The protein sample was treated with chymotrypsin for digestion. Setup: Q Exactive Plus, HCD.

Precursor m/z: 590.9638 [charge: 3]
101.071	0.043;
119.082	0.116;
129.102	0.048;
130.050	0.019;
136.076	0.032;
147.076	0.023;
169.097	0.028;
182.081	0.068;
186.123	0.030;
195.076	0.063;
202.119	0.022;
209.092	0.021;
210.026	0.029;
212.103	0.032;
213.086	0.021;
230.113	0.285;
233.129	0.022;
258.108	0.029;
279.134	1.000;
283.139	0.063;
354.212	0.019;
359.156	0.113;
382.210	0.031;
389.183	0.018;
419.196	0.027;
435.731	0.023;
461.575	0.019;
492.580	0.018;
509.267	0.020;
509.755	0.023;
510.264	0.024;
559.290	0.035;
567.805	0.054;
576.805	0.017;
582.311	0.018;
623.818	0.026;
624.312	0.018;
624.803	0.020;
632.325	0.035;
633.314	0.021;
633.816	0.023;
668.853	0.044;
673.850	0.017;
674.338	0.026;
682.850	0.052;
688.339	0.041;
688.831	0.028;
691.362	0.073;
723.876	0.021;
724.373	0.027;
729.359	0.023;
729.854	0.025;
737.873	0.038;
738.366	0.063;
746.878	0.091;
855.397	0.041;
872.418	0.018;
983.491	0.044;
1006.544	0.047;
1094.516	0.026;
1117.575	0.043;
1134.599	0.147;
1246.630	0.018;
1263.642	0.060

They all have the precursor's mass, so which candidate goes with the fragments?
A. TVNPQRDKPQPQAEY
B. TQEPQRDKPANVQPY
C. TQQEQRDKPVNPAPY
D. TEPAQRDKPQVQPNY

B - TQEPQRDKPANVQPY. Match counts for b and y ions: 1 for A, 9 for B, 4 for C and 1 for D.

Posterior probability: 0.99
Peak identities:
182.08: y1
279.13: y2
230.11: b2
359.16: b3
855.40: b7
983.49: b8
633.31: b11++
682.85: b12++
746.88: b13++
389.18: y3-H2O
212.10: b2-H2O
213.09: b2-NH3
419.20: b7-H2O++
624.31: b11-H2O++
624.80: b11-NH3++
673.85: b12-H2O++
674.34: b12-NH3++
737.87: b13-H2O++
738.37: b13-NH3++
202.12: a2
169.10: internal-PA
258.11: internal-QE
283.14: internal-PAN
382.21: internal-PANV
510.26: internal-PANVQ
101.07: immonium Q
136.08: immonium Y
633.82: b11++ M+1